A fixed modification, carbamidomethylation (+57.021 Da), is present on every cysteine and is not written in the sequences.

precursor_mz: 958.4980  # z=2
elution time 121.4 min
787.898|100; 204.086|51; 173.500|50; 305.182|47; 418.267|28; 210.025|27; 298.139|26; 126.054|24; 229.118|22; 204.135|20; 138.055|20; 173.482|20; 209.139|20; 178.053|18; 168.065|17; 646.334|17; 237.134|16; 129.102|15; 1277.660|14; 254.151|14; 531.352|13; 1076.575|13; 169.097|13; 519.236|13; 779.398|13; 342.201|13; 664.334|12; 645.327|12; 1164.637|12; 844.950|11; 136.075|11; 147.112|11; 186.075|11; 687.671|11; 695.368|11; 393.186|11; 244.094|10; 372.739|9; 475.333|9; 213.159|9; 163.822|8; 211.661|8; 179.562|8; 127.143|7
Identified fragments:
147.112 → y1
204.135 → y2
305.182 → y3
418.267 → y4
531.352 → y5
1076.575 → y10
1277.660 → y12
787.898 → y15^2
229.118 → b2
342.201 → b3
129.102 → y1-H2O
298.139 → int(PAE)
Ranked matches:
1) IDLPAENSN[+0.9840]SETIIITGK, 75%
2) IDLPAEN[+0.9840]SNSETIIITGK, 10%
Species: Mus musculus

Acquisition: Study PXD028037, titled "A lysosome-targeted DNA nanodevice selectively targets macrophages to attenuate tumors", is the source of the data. organism=Mus musculus. The study asks why tumor-associated macrophages cross-present antigens poorly, linking this to hyperactive lysosomal cysteine protease activity, and tests a lysosome-targeted DNA nanodevice (E64-DNA) that inhibits these proteases in mouse tumor models. Proteomics compared whole-cell lysates of M1 and M2 bone marrow-derived macrophages and sorted M1-like and M2-like tumor-associated macrophages. The protease used was trypsin. How were the spectra acquired? On Orbitrap Fusion Lumos, using HCD.